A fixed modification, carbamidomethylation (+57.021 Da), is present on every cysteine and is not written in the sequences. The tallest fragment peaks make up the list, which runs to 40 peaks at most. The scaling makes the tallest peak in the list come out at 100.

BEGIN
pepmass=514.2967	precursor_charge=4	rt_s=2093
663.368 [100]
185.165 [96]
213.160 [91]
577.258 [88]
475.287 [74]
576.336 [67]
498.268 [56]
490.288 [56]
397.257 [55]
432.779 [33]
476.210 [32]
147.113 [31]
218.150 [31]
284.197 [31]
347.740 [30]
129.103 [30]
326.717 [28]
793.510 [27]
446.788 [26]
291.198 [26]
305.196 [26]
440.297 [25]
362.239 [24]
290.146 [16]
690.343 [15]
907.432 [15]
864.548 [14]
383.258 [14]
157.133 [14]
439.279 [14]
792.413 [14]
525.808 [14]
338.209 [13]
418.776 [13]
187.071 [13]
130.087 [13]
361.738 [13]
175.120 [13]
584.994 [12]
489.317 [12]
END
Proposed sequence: RIVAPGKGILAADESTGSIAK
ID confidence: very high
Other contenders: none found
Modified residues: none
Chemical formula: C89H156N26O29
Calculated monoisotopic mass: 2053.1532 Da
Error: +2.2 ppm
Bonds covered: 10 of 20
From protein: Fructose-bisphosphate aldolase A (ALDOA, P04075)
Observed mass: 2053.158 Da
Residues whose order the peaks leave open: R1-A4, P5-K7, G8-I9, L10-A12, G17-I19
Explained peaks: {"y1": 147.113, "y2": 218.150, "y5": 475.287, "y6": 576.336, "y7": 663.368, "y8": 792.413, "y9": 907.432, "b4": 440.297, "b7++": 361.738, "b9++": 446.788, "y1-H2O": 129.103, "y1-NH3": 130.087, "internal IVA": 284.197}

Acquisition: The sample originates from Homo sapiens. Spectra were acquired by HCD fragmentation.